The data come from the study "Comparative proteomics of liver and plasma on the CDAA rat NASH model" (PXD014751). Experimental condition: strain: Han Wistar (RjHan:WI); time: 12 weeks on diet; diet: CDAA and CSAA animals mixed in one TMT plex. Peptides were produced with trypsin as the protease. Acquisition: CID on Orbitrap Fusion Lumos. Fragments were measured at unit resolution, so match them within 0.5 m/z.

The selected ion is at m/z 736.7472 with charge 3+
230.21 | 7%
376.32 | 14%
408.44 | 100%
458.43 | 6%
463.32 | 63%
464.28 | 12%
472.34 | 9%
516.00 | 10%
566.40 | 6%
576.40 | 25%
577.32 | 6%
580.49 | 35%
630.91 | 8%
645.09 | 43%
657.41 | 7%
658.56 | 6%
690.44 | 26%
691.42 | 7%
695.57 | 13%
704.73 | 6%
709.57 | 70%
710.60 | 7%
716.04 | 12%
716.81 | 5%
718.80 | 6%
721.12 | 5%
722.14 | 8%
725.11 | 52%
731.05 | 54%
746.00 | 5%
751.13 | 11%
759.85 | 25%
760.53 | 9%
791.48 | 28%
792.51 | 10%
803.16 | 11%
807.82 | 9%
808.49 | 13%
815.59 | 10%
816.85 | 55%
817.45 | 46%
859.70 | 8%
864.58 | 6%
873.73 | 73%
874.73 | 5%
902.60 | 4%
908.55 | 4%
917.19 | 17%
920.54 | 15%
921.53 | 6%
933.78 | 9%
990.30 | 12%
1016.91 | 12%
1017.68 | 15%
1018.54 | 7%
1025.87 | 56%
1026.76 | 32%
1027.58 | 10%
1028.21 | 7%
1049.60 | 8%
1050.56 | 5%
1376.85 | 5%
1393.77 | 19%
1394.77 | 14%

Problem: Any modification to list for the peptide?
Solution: Yes. The peptide carries the following: a TMT 6/10/11-plex tag on the N-terminus, a TMT 6/10/11-plex tag on K2 and a TMT 6/10/11-plex tag on K14.

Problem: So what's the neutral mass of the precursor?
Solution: 2207.220 Da [(m/z − 1.00728) × 3].

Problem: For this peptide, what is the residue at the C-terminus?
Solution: Lysine, written K.

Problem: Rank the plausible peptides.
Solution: (tmt)-LK(tmt)DGASEEETNLSK(tmt) [very high]

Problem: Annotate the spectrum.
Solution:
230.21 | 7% ?
376.32 | 14% y(1)
408.44 | 100% b(3)²⁺
458.43 | 6% ?
463.32 | 63% y(2)
464.28 | 12% y(2) 13C
472.34 | 9% b(5)²⁺
516.00 | 10% b(6)²⁺
566.40 | 6% ?
576.40 | 25% y(3)
577.32 | 6% y(3) 13C
580.49 | 35% b(7)²⁺
630.91 | 8% ?
645.09 | 43% b(8)²⁺
657.41 | 7% ?
658.56 | 6% ?
690.44 | 26% y(4)
691.42 | 7% y(4) 13C
695.57 | 13% ?
704.73 | 6% ?
709.57 | 70% b(9)²⁺
710.60 | 7% ?
716.04 | 12% ?
716.81 | 5% ?
718.80 | 6% ?
721.12 | 5% ?
722.14 | 8% ?
725.11 | 52% ?
731.05 | 54% prec-H2O³⁺
746.00 | 5% y(12)-H2O²⁺
751.13 | 11% b(10)-H2O²⁺
759.85 | 25% b(10)²⁺
760.53 | 9% ?
791.48 | 28% y(5)
792.51 | 10% y(5) 13C
803.16 | 11% ?
807.82 | 9% ?
808.49 | 13% ?
815.59 | 10% b(3)
816.85 | 55% b(11)²⁺
817.45 | 46% ?
859.70 | 8% ?
864.58 | 6% b(12)-H2O²⁺
873.73 | 73% b(12)²⁺
874.73 | 5% ?
902.60 | 4% y(6)-H2O
908.55 | 4% ?
917.19 | 17% b(13)²⁺
920.54 | 15% y(6)
921.53 | 6% y(6) 13C
933.78 | 9% y(13)²⁺
990.30 | 12% ?
1016.91 | 12% ?
1017.68 | 15% ?
1018.54 | 7% ?
1025.87 | 56% ?
1026.76 | 32% ?
1027.58 | 10% ?
1028.21 | 7% ?
1049.60 | 8% y(7)
1050.56 | 5% y(7) 13C
1376.85 | 5% ?
1393.77 | 19% y(11)
1394.77 | 14% y(11) 13C